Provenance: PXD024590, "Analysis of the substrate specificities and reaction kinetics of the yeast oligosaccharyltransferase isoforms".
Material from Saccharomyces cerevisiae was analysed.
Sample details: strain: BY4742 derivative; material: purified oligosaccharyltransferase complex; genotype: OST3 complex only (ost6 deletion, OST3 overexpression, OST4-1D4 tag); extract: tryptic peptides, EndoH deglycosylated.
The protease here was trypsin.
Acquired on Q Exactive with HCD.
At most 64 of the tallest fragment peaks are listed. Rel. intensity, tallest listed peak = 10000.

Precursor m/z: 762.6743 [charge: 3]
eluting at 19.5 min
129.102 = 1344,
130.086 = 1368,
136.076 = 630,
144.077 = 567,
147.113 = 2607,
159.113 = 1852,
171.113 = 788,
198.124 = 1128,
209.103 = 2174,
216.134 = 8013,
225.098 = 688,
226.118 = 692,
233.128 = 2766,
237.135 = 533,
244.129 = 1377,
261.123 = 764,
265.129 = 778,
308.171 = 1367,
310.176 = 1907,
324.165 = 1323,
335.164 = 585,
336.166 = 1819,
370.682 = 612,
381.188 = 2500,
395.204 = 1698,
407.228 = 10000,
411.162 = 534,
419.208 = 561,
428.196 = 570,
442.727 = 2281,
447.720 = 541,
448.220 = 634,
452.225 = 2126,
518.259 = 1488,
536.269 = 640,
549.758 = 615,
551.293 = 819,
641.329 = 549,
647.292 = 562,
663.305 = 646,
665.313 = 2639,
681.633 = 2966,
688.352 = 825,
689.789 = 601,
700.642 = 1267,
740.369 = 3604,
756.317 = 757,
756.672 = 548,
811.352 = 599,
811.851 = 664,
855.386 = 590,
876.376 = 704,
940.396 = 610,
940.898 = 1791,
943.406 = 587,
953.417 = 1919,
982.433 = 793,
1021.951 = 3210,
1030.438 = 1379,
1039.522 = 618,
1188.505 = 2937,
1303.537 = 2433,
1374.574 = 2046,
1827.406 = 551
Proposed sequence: (cam)-SVHAVHSHADGTSYDEEPYK - 0.70
Observed mass: 2285.001 Da
Assigned peaks: y1-18 129.102, y1-17 130.086, immonium Y 136.076, y1 147.113, int(AV) 171.113, int(HA) 209.103, a2 216.134, int(HS) 225.098, b2-18 226.118, int(PY-28) 233.128, int(VH) 237.135, b2 244.129, int(PY) 261.123, int(VHA) 308.171, y2 310.176, int(VHS) 324.165, b3 381.188, int(AVHS) 395.204, y3 407.228, int(SHAD) 411.162, b8-18^2 447.720, b4 452.225, y4-18 518.259, y4 536.269, b10^2 549.758, b5 551.293, b13-18^2 663.305, y5 665.313, y18^3 681.633, b6 688.352, y13^2 756.317, precursor-18^3 756.672, b15^2 811.352, b15^2 13C 811.851, b17^2 940.396, y7 943.406, y17^2 953.417, y18^2 1021.951, y8 1030.438, y10 1188.505, y11 1303.537, y12 1374.574